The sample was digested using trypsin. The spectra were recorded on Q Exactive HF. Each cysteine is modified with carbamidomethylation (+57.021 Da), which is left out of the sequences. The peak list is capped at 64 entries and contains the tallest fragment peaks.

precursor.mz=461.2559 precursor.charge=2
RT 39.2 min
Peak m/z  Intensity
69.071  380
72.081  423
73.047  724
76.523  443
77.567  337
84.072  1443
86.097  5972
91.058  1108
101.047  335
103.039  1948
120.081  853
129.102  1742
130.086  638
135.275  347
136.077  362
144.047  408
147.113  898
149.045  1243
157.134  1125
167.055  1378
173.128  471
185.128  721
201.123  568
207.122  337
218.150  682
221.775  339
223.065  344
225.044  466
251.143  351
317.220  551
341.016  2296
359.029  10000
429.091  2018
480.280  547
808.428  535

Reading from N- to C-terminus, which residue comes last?
Lysine, K.

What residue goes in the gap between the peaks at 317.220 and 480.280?
It works out to 163.060, which fits tyrosine (Y) (residue mass 163.063).

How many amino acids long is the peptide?
8 residues in total.

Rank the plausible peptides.
IAQEYGLK
Confidence: firm, 98%

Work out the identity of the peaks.
immonium L/I (86.097), y(1)-H2O (129.102), y(1)-NH3 (130.086), immonium Y (136.077), y(1) (147.113), a(2) (157.134), b(2) (185.128), y(3) (317.220), y(4) (480.280), y(7) (808.428)

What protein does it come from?
Choline transporter (proWX, A0A0H2URM9), residues 349 to 356.

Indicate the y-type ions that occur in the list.
y1, y3, y4 and y7.